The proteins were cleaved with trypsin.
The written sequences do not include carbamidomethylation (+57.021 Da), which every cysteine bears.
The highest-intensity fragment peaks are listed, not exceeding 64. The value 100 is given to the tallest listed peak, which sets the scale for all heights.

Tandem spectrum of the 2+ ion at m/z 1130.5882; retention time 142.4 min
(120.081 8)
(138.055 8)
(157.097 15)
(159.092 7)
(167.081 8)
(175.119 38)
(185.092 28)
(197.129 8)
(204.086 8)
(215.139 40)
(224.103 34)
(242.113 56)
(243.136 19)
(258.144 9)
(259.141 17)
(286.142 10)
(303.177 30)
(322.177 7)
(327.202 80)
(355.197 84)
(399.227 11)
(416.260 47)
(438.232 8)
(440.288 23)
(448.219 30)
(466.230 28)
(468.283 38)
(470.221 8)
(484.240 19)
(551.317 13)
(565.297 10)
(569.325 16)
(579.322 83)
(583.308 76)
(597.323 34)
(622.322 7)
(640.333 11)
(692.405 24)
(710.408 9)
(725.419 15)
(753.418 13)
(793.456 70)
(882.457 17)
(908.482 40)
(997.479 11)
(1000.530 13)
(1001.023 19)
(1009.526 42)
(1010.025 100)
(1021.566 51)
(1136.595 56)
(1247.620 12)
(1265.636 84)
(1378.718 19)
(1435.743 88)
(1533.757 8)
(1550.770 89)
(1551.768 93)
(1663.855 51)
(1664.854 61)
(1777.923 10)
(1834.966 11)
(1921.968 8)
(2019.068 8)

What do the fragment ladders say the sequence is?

A precursor at m/z 1130.5882 with charge 2+ means a neutral mass of 2259.162 Da.

y series, read from the C-terminus, beginning at water plus a proton (19.018):
y1 175.119: +156.101 = R
y2 303.177: +128.058 = Q
y3 416.260: +113.083 = L/I
y4 579.322: +163.062 = Y
y5 692.405: +113.083 = L/I
y6 793.456: +101.051 = T
y7 908.482: +115.026 = D
y8 1021.566: +113.084 = L/I
y9 1136.595: +115.029 = D
y10 1265.636: +129.041 = E
y11 1378.718: +113.082 = L/I
y12 1435.743: +57.025 = G
y13 1550.770: +115.027 = D
y14 1663.855: +113.085 = L/I
From the final y ion to the full peptide (MH+): 596.31 = a gap that this step does not resolve

For the b series, read from the N-terminus and start from a proton (1.007):
b2 243.136: +242.129 = maybe E + L/I, or K + N; order not shown
b ion 484.240: +241.104 = a gap that this step does not resolve
b ion 597.323: +113.083 = L/I
b ion 710.408: +113.085 = L/I
b ion 882.457: +172.049 = maybe D + G; order not shown

Combined: {242.129}{241.104}LLDGLEDLDTLYLQR. These steps give only the mass of each gap. Each L may be isoleucine.

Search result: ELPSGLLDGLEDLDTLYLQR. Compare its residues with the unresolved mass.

Gap 242.129 -> EL (242.127)
Gap 241.104 -> PSG (241.106)
Calculated mass 2259.163 Da; observed 2259.162 Da.

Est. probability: 0.99
Explained peaks:
- y(1) +R, 175.119
- y(2) +Q, 303.177
- y(3) +L, 416.260
- y(4) +Y, 579.322
- y(5) +L, 692.405
- y(6) +T, 793.456
- y(7) +D, 908.482
- y(8) +L, 1021.566
- y(9) +D, 1136.595
- y(10) +E, 1265.636
- y(11) +L, 1378.718
- y(12) +G, 1435.743
- y(13) +D, 1550.770
- y(14) +L, 1663.855
- y(18)++, 1009.526
- b(2) +EL, 243.136
- b(5) +PSG, 484.240
- b(6) +L, 597.323
- b(7) +L, 710.408
- b(9) +DG, 882.457
- y(10)-H2O, 1247.620
- b(3)-H2O, 322.177
- b(5)-H2O, 466.230
- a(2), 215.139
- a(6), 569.325
- internal-PS-CO, 157.097
- internal-PS-H2O, 167.081
- internal-PS, 185.092
- internal-PSG-H2O, 224.103
- internal-PSG, 242.113
- internal-SGL, 258.144
- internal-LPSG, 355.197
- internal-GLLD, 399.227
- internal-PSGLL, 468.283
- internal-PSGLLD, 583.308
- y(18)++ isotope, 1010.025
- y(13) isotope, 1551.768
- y(14) isotope, 1664.854